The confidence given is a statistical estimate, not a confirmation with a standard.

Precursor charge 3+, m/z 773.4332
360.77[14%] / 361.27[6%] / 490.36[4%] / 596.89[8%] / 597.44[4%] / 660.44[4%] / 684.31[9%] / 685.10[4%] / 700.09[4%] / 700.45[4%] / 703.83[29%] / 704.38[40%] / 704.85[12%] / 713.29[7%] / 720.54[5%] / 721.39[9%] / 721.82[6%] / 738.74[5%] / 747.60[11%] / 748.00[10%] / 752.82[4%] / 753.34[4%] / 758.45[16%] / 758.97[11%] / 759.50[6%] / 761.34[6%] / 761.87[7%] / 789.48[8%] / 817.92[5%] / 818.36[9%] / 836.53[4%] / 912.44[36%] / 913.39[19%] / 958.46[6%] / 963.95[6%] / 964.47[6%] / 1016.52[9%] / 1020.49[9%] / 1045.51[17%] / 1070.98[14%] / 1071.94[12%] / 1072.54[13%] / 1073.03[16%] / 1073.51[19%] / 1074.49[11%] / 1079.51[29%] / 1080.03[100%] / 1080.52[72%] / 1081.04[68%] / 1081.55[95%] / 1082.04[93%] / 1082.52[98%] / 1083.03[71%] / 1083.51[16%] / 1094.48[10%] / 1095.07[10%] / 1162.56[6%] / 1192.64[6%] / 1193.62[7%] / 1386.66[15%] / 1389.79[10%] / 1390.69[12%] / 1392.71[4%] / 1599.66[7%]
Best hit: (tmtpro)-SYEIDLTTANADK(tmtpro)LR (confidence 90%)
Modified residues: a TMTpro tag on the N-terminus and a TMTpro tag on K13
Elemental formula: C89[13C]14H170N22[15N]4O33
Intensity explained: 17%
Bond coverage: 9 of 14
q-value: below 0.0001
From protein: Histone protein Lsr2 (KY5_4486, A0A291QDE4)
Location: 30-44
Taxon: Streptomyces formicae
Observed mass: 2317.278 Da
Residues whose order the peaks leave open: Y2-E3, L6-T7, T8-A9, N10-D12
Peak labels:
y3^2: 360.77
y8^2: 596.89
b3: 684.31
y10^2: 704.38
y3: 720.54
y11^2: 761.34
y12^2: 817.92
b5: 912.44
b5 13C: 913.39
y14^2: 963.95
b13^2: 1016.52
y6: 1020.49
b14^2: 1073.03
y8: 1192.64
y10-NH3: 1389.79

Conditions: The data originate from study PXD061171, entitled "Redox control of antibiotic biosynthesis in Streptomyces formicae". The sample was sourced from Streptomyces formicae. Sample details: material: whole-cell biomass; medium: SFM agar; time: 5 days growth. The digesting enzyme was trypsin. Fragmentation by CID; spectra measured on Orbitrap Eclipse. Fragment m/z values are accurate only to about 0.5.